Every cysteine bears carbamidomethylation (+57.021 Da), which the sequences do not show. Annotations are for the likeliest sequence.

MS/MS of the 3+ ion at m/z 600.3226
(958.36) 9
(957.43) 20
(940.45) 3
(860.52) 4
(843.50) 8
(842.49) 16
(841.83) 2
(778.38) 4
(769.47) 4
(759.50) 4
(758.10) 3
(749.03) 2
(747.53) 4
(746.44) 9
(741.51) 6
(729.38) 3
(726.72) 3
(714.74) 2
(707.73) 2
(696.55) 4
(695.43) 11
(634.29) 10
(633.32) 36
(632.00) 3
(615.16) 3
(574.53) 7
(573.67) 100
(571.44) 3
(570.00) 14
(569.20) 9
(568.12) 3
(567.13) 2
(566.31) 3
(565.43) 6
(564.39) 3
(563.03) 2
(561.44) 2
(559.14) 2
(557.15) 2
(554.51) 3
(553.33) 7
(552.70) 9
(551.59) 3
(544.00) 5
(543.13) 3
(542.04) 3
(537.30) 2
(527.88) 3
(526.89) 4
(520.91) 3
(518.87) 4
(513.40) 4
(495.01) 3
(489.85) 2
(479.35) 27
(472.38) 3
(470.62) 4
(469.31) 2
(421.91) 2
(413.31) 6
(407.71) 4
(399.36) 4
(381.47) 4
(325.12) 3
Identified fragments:
413.31	y4
633.32	y6 +GY
746.44	y7 +I
860.52	y8 +N
957.43	y9 +P
479.35	y9++
552.70	y10++ +M(+15.99)
469.31	b4
695.43	b6 +IL
842.49	b7 +M(+15.99)
564.39	b5-H2O
634.29	y6 isotope
696.55	b6 isotope
747.53	y7 isotope
843.50	b7 isotope
958.36	y9 isotope
Candidate sequences:
1. FK(+8.01)GQILM(+15.99)PNIGYGSNK(+8.01) (prob. 99%)
PTMs: a heavy SILAC label on K2, oxidation on M7 and a heavy SILAC label on K16
Chemical formula: C68[13C]12H127N17[15N]4O23S
Calculated mass: 1797.9418 Da
Precursor mass error: +2.3 ppm
Share of listed intensity explained: 39%
From protein: Large ribosomal subunit protein eL32 (RPL32, P62910)
Location: 49-64
Measured neutral mass: 1797.946 Da
Order not fixed by the main ion series: F1-Q4, G11-Y12, G13-K16

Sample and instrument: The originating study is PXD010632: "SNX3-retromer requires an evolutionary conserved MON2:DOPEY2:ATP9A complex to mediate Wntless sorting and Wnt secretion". The sample analysed here came from Homo sapiens. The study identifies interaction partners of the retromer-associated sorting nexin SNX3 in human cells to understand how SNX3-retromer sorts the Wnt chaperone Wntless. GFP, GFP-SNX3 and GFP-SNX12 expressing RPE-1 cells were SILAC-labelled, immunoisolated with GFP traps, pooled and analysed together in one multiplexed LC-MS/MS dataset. Peptides were generated by digestion with trypsin. These are CID spectra acquired on LTQ Orbitrap Velos. MS2 resolution: low (0.5 m/z tolerance).